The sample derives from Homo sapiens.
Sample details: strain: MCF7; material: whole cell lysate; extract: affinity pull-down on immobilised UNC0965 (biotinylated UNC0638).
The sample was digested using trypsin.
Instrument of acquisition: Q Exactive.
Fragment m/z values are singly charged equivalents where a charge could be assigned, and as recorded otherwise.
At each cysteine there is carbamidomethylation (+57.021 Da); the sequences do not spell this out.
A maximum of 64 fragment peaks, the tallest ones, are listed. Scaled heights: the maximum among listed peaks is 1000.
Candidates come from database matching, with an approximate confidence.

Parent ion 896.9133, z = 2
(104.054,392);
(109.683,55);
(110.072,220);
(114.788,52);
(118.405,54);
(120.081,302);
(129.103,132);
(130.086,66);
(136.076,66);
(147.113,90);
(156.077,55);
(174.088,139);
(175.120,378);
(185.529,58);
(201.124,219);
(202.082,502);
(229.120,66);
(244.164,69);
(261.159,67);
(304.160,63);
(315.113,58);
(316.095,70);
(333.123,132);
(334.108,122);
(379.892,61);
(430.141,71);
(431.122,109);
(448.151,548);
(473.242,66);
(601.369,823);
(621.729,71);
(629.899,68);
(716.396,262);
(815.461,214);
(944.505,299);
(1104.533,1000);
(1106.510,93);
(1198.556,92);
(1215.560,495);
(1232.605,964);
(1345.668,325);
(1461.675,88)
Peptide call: NSMDIQCEVDALLER
Certainty: 99%
Alternatives: nothing close
Modified residues: only the fixed ones; Molecular formula: C72H121N21O28S2; Monoisotopic mass: 1791.8131 Da; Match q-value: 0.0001; Source protein: Kinesin-like protein KIF23 (KIF23, Q02241); Taxon: Homo sapiens; Order not shown by the fragments: N1-S2, A11-L13
Fragment ions: y1 (175.12) | y2 (304.16) | y5 (601.37) | y6 (716.40) | y7 (815.46) | y8 (944.51) | y9 (1104.53) | y10 (1232.61) | y11 (1345.67) | b2 (202.08) | b3 (333.12) | b4 (448.15) | y10-NH3 (1215.56) | b3-H2O (315.11) | b3-NH3 (316.10) | b4-H2O (430.14) | b4-NH3 (431.12) | a2 (174.09) | internal DI-CO (201.12) | internal DI (229.12) | internal SMD (334.11) | Imm-M (104.05)